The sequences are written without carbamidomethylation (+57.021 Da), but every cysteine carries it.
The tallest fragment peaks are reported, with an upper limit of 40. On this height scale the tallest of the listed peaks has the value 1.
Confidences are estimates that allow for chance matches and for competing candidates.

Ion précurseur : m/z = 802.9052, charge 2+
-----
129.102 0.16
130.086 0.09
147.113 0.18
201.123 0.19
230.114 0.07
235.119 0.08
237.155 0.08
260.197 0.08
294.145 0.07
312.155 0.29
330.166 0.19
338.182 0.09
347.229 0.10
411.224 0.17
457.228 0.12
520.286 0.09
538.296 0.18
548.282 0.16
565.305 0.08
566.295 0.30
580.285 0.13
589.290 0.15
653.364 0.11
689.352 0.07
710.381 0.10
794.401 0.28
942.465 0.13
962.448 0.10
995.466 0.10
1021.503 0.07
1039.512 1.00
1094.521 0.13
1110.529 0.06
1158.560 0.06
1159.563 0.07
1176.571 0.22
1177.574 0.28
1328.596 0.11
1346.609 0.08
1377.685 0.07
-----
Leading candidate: EVTVHPTFESMSLK [0.99]
Modified residues: none
Formula: C71H113N17O23S
Calculated mass: 1603.7916 Da
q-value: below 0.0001
Protein: RNA helicase (SMACR_03934, A0A8S9A2D7)
Position in protein: 21-34
Precursor neutral mass: 1603.796 Da
Residues whose order the peaks leave open: E1-T3, T7-E9, S10-M11
Interpreted peaks:
mz,ion
129.102,y1-H2O
130.086,y1-NH3
147.113,y1
201.123,a2
235.119,int. HP
260.197,y2
312.155,b3-H2O
330.166,b3
338.182,int. TVH
347.229,y3
411.224,b4-H2O
538.296,a5
548.282,b5-H2O
565.305,y5
566.295,b5
942.465,y8
1021.503,y9-H2O
1039.512,y9
1158.560,y10-H2O
1159.563,y10-H2O isotope
1176.571,y10
1177.574,y10 isotope

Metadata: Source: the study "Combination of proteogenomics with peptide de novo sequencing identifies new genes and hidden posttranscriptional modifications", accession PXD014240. The sample was taken from Sordaria macrospora. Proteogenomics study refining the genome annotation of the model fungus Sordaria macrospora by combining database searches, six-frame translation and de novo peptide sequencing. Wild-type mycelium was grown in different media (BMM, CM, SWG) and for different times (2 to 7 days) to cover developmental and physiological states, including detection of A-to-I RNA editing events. Conditions of this sample: strain: R19027 (wild type); genotype: wild type; genome: PRJNA391581; material: mycelium; time: 7 days; medium: BMM liquid medium; method: trypsin digestion, pH 8. The protease used was trypsin.